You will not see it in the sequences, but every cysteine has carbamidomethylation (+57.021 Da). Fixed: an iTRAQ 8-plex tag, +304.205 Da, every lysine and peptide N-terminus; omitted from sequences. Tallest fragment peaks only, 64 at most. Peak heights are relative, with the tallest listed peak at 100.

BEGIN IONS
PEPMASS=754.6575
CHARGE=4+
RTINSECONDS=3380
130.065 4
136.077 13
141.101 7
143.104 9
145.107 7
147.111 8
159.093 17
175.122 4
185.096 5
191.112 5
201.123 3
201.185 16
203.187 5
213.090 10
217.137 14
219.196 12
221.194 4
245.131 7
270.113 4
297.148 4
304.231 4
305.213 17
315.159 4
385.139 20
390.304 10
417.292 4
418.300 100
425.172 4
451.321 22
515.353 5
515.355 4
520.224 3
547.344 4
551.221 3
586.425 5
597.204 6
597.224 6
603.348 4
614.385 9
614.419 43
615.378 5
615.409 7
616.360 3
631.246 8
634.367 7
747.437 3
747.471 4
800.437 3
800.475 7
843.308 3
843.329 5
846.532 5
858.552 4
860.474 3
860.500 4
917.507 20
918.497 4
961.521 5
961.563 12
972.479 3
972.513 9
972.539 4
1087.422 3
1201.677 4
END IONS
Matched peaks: immonium Y at 136.077, immonium W at 159.093, internal TV at 201.123, internal PD at 213.090, internal PF-CO at 217.137, internal PF at 245.131, internal PDG at 270.113, intact tag at 305.213, internal DPDG at 385.139, a1 at 390.304, b1 at 418.300, internal PDPD at 425.172, y1 at 451.321, b2 at 515.353, a3 at 586.425, y2 at 614.385, b3 at 614.419, y3 at 800.475, b5 at 858.552, y5 at 972.513
Best candidate: IPVPFPDPDGDYTVLIGDWYK - 0.90
Theoretical neutral mass: 3014.5891 Da
Explained intensity: 57%
Cleavages seen: 8 of 20
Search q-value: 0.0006
Protein's organism: Arachis hypogaea
Another precursor seems to contribute: IESLVDVGGGLGGSLSEIVR, 3+, precursor 754.43. Ions: y1 at 175.122, b2 at 547.344, y5 at 603.348, b5 at 846.532, y9 at 917.507, b6 at 961.563

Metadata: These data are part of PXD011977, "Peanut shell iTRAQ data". The sample comes from Arachis hypogaea. Sample details: run type: fraction series; material: shell; extract: high-pH reversed-phase peptide fraction; itraq channels: mixed treatment conditions. Proteins were subjected to digestion with trypsin. Measured on TripleTOF 5600.